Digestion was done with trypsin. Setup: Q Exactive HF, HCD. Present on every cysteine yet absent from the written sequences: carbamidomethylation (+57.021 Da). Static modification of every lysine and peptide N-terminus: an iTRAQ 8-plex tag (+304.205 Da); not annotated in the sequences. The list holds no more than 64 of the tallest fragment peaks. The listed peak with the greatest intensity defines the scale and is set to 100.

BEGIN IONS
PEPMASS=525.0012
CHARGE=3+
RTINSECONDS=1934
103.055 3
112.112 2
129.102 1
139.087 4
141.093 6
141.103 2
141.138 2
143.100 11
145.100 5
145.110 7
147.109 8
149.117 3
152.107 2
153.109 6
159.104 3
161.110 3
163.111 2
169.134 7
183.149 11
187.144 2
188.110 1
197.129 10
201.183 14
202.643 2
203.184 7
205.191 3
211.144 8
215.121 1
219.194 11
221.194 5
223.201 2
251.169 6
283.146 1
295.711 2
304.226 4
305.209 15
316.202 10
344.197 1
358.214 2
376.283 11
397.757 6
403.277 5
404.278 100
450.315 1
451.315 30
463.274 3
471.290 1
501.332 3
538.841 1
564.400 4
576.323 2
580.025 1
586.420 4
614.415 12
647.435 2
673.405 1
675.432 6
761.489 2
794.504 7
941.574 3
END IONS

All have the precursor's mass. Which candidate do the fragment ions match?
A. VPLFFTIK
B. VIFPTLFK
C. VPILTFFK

Answer A: VPLFFTIK.

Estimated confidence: high
Peak identities:
mz,ion
183.149,int PL-CO
211.144,int PL
305.209,cleaved tag
358.214,int PLF
376.283,a_1
397.757,y_4-H2O++
404.278,b_1
451.315,y_1
471.290,y_5-H2O++
501.332,b_2
564.400,y_2
586.420,a_3
614.415,b_3
647.435,y_3-H2O
761.489,b_4
794.504,y_4-H2O
941.574,y_5-H2O